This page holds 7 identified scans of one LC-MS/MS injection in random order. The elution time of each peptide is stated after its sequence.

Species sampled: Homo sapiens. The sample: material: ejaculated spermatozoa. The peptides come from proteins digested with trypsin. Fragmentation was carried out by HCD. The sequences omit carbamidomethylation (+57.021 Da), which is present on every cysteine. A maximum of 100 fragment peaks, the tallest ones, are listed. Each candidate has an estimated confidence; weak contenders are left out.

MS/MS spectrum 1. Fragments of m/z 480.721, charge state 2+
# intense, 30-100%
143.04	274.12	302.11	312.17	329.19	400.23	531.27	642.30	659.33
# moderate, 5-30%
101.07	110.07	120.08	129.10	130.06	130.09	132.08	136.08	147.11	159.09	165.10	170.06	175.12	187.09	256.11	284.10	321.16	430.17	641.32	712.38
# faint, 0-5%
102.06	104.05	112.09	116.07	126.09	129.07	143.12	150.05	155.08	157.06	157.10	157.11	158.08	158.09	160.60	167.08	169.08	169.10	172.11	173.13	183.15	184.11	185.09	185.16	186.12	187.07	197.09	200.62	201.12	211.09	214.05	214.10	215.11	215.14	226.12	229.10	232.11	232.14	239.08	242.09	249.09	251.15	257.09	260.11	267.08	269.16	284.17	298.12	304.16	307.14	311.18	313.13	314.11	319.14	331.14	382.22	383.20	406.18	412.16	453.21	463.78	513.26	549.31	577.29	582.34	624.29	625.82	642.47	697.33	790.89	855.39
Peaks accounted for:
| m/z | ion |
|---|---|
| 175.12 | y1 +R |
| 232.14 | y2 +G |
| 329.19 | y3 +P |
| 400.23 | y4 +A |
| 200.62 | y4++ |
| 531.27 | y5 +M |
| 659.33 | y6 +Q |
| 302.11 | b2 +DW |
| 430.17 | b3 +Q |
| 157.11 | y1-H2O |
| 158.09 | y1-NH3 |
| 215.11 | y2-NH3 |
| 312.17 | y3-NH3 |
| 382.22 | y4-H2O |
| 383.20 | y4-NH3 |
| 642.30 | y6-NH3 |
| 284.10 | b2-H2O |
| 412.16 | b3-H2O |
| 274.12 | a2 |
| 155.08 | internal PG |
| 169.10 | internal AP |
| 226.12 | internal APG |
| 232.11 | internal QM-CO |
| 260.11 | internal QM |
| 331.14 | internal QMA |
| 101.07 | Imm-Q |
| 104.05 | Imm-M |
| 112.09 | Imm-R-NH3 |
| 159.09 | Imm-W |
Suggested sequence: DWQMAPGR
Match confidence: confident, 99%
tR = 61.3 min

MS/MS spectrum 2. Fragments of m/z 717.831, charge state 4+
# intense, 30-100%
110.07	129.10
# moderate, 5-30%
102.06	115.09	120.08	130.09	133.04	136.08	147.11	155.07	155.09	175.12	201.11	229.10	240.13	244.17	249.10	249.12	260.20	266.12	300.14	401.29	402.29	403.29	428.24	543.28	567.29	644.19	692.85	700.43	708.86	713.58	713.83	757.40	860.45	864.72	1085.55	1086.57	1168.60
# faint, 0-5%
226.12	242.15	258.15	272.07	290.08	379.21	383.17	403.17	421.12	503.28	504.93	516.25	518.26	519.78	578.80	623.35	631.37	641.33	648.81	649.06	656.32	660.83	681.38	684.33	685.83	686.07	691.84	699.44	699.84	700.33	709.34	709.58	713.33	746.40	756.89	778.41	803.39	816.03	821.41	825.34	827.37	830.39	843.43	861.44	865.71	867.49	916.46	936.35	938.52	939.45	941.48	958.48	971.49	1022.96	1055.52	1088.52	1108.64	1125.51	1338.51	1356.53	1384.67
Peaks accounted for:
| m/z | ion |
|---|---|
| 147.11 | y1 +K |
| 260.20 | y2 +I |
| 503.28 | y4 +NE |
| 631.37 | y5 +K |
| 746.40 | y6 +D |
| 860.45 | y7 +N |
| 1085.55 | y9 +PQ |
| 543.28 | y9++ |
| 578.80 | y10++ +A |
| 692.85 | y12++ +PM |
| 756.89 | y13++ +K |
| 504.93 | y13+++ |
| 821.41 | y14++ +E |
| 864.72 | y21+++ |
| 648.81 | y21++++ |
| 825.34 | b6 |
| 1356.53 | b10 |
| 827.37 | b20+++ |
| 129.10 | y1-H2O |
| 130.09 | y1-NH3 |
| 843.43 | y7-NH3 |
| 971.49 | y8-NH3 |
| 684.33 | y12-NH3++ |
| 516.25 | b4-H2O |
| 936.35 | b7-H2O |
| 1338.51 | b10-H2O |
| 102.06 | a1 |
| 249.12 | a2 |
| 713.33 | precursor-H2O++++ |
| 713.58 | precursor-NH3++++ |
| 300.14 | internal PMA |
| 403.17 | internal ECL |
| 421.12 | internal ECM |
| 120.08 | Imm-F |
| 133.04 | Imm-C(cam) |
| 649.06 | y21++++ 13C |
| 713.83 | precursor-NH3++++ 13C |
Suggested sequence: EFKECMECLEKPMAPQNDKNEIK
Match confidence: confident, 99%
tR = 70.7 min

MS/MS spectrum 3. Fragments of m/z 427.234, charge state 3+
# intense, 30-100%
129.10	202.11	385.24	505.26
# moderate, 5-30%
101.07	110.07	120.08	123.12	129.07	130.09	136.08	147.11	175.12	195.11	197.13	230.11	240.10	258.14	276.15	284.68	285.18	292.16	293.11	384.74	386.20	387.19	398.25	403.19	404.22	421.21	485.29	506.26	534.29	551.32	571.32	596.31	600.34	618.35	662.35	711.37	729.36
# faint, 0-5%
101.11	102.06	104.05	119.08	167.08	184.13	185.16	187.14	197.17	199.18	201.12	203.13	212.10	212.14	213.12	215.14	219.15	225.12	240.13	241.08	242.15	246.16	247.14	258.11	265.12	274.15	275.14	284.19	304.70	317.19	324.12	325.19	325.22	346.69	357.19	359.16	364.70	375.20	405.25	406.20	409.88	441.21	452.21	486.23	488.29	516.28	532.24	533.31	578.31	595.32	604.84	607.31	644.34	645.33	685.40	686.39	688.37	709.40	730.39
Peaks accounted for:
| m/z | ion |
|---|---|
| 147.11 | y1 +K |
| 276.15 | y2 +E |
| 505.26 | y4 +TQ |
| 618.35 | y5 +L |
| 292.16 | b2 +KY |
| 421.21 | b3 +E |
| 534.29 | b4 +L |
| 662.35 | b5 +Q |
| 129.10 | y1-H2O |
| 130.09 | y1-NH3 |
| 258.14 | y2-H2O |
| 386.20 | y3-H2O |
| 387.19 | y3-NH3 |
| 600.34 | y5-H2O |
| 364.70 | y6-H2O++ |
| 274.15 | b2-H2O |
| 275.14 | b2-NH3 |
| 403.19 | b3-H2O |
| 516.28 | b4-H2O |
| 644.34 | b5-H2O |
| 645.33 | b5-NH3 |
| 101.11 | a1 |
| 359.16 | internal TQE |
| 406.20 | internal YEL |
| 101.07 | Imm-Q |
| 102.06 | Imm-E |
| 136.08 | Imm-Y |
Suggested sequence: KYELQLTQEK
Match confidence: confident, 99%
tR = 58.0 min

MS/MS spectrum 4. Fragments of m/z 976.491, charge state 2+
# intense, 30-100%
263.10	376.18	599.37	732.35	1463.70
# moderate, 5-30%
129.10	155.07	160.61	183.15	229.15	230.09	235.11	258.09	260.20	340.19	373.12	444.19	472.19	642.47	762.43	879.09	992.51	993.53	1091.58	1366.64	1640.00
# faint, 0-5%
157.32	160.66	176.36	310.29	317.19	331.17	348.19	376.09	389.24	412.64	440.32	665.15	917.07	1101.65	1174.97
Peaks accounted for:
| m/z | ion |
|---|---|
| 260.20 | y2 +IK |
| 389.24 | y3 +E |
| 599.37 | y5 +PI |
| 762.43 | y6 +Y |
| 992.51 | y8 +TE |
| 1091.58 | y9 +V |
| 1366.64 | y11 +CD |
| 1463.70 | y12 +P |
| 732.35 | y12++ |
| 263.10 | b2 +DF |
| 376.18 | b3 +I |
| 129.10 | y1-H2O |
| 235.11 | a2 |
| 348.19 | a3 |
| 230.09 | internal PC-CO |
| 258.09 | internal PC |
| 340.19 | internal PIE |
| 373.12 | internal PCD |
| 472.19 | internal PCDV |
Suggested sequence: DFILPCDVTEYPIEIK
Match confidence: confident, 99%
tR = 106.1 min

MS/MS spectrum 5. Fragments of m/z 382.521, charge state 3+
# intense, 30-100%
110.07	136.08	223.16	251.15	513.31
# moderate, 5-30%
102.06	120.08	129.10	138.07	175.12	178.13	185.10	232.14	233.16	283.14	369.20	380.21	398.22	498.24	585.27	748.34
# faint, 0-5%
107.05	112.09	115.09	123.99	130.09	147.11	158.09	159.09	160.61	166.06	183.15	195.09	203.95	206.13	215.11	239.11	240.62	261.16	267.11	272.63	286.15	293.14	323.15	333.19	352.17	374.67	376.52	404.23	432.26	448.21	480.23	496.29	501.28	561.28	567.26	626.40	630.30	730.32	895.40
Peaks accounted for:
| m/z | ion |
|---|---|
| 175.12 | y1 +R |
| 232.14 | y2 +G |
| 369.20 | y3 +H |
| 185.10 | y3++ |
| 498.24 | y4 +E |
| 585.27 | y5 +S |
| 293.14 | y5++ |
| 748.34 | y6 +Y |
| 374.67 | y6++ |
| 895.40 | y7 +F |
| 448.21 | y7++ |
| 251.15 | b2 +HL |
| 398.22 | b3 +F |
| 561.28 | b4 +Y |
| 158.09 | y1-NH3 |
| 215.11 | y2-NH3 |
| 352.17 | y3-NH3 |
| 480.23 | y4-H2O |
| 240.62 | y4-H2O++ |
| 567.26 | y5-H2O |
| 730.32 | y6-H2O |
| 380.21 | b3-H2O |
| 630.30 | b5-H2O |
| 223.16 | a2 |
| 376.52 | precursor-H2O+++ |
| 195.09 | internal HG |
| 233.16 | internal LF-CO |
| 239.11 | internal EH-CO |
| 261.16 | internal LF |
| 267.11 | internal EH |
| 102.06 | Imm-E |
| 110.07 | Imm-H |
| 112.09 | Imm-R-NH3 |
| 120.08 | Imm-F |
| 136.08 | Imm-Y |
Suggested sequence: HLFYSEHGR
Match confidence: confident, 99%
tR = 35.4 min

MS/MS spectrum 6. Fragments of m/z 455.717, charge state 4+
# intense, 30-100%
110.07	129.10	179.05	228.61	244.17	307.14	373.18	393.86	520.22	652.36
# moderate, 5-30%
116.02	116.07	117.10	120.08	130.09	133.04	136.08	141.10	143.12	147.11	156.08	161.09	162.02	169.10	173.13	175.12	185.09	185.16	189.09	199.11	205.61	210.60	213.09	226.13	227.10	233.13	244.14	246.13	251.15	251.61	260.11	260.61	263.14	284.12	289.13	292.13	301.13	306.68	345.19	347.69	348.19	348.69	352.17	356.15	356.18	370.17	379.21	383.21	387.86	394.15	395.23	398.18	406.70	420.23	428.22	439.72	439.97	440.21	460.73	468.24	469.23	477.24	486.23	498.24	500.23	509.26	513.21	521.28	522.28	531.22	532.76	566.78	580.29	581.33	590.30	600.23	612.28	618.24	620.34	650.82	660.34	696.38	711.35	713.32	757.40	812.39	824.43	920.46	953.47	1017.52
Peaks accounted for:
| m/z | ion |
|---|---|
| 147.11 | y1 +K |
| 307.14 | y2 +C |
| 420.23 | y3 +I |
| 620.34 | y5 +VT |
| 757.40 | y6 +H |
| 379.21 | y6++ |
| 920.46 | y7 +Y |
| 460.73 | y7++ |
| 1017.52 | y8 +P |
| 509.26 | y8++ |
| 566.78 | y9++ +D |
| 650.82 | y11++ +PA |
| 244.14 | b2 +RS |
| 373.18 | b3 +E |
| 520.22 | b4 +M(ox) |
| 260.61 | b4++ |
| 129.10 | y1-H2O |
| 130.09 | y1-NH3 |
| 289.13 | y2-H2O |
| 226.13 | b2-H2O |
| 251.61 | b4-H2O++ |
| 600.23 | b5-NH3 |
| 345.19 | a3 |
| 439.72 | precursor-CH4SO++++ |
| 284.12 | internal PAD |
| 398.18 | internal PYH |
| 513.21 | internal DPYH |
| 110.07 | Imm-H |
| 133.04 | Imm-C(cam) |
| 136.08 | Imm-Y |
| 439.97 | precursor-CH4SO++++ 13C |
| 440.21 | precursor-CH4SO++++ 13C2 |
Suggested sequence: RSEM(ox)PADPYHVTICK
Match confidence: confident, 99%
tR = 55.5 min

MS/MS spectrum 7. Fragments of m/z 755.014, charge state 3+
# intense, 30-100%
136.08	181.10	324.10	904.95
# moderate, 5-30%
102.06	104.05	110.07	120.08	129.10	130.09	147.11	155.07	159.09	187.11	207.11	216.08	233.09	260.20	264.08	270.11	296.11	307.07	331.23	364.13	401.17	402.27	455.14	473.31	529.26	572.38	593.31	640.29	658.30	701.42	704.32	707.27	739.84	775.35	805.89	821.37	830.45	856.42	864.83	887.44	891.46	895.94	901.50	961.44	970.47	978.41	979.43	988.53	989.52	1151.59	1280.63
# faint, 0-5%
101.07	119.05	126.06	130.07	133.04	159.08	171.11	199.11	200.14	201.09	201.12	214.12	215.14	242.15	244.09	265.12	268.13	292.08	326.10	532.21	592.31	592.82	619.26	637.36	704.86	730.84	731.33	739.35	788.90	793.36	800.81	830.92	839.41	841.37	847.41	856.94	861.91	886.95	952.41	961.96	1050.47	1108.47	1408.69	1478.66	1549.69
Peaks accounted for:
| m/z | ion |
|---|---|
| 147.11 | y1 +K |
| 260.20 | y2 +I |
| 331.23 | y3 +A |
| 402.27 | y4 +A |
| 473.31 | y5 +A |
| 572.38 | y6 +V |
| 701.42 | y7 +E |
| 830.45 | y8 +E |
| 901.50 | y9 +A |
| 988.53 | y10 +S |
| 1151.59 | y11 +Y |
| 1280.63 | y12 +E |
| 704.86 | y13++ +K |
| 805.89 | y15++ +SD |
| 856.42 | y16++ +T |
| 904.95 | y17++ +P |
| 970.47 | y18++ +M |
| 1050.47 | y19++ +C |
| 324.10 | b2 +YC |
| 455.14 | b3 +M |
| 129.10 | y1-H2O |
| 130.09 | y1-NH3 |
| 847.41 | y16-H2O++ |
| 895.94 | y17-H2O++ |
| 961.96 | y18-NH3++ |
| 296.11 | a2 |
| 159.08 | internal SA |
| 171.11 | internal VA |
| 181.10 | internal PT-H2O |
| 199.11 | internal PT |
| 201.09 | internal AE |
| 214.12 | internal AAA |
| 242.15 | internal VAA |
| 264.08 | internal CM-CO |
| 292.08 | internal CM |
| 401.17 | internal PTSD |
| 529.26 | internal PTSDK |
| 658.30 | internal PTSDKE |
| 102.06 | Imm-E |
| 104.05 | Imm-M |
| 133.04 | Imm-C(cam) |
| 136.08 | Imm-Y |
Suggested sequence: YCMPTSDKEYSAEEVAAAIK
Match confidence: confident, 99%
tR = 90.8 min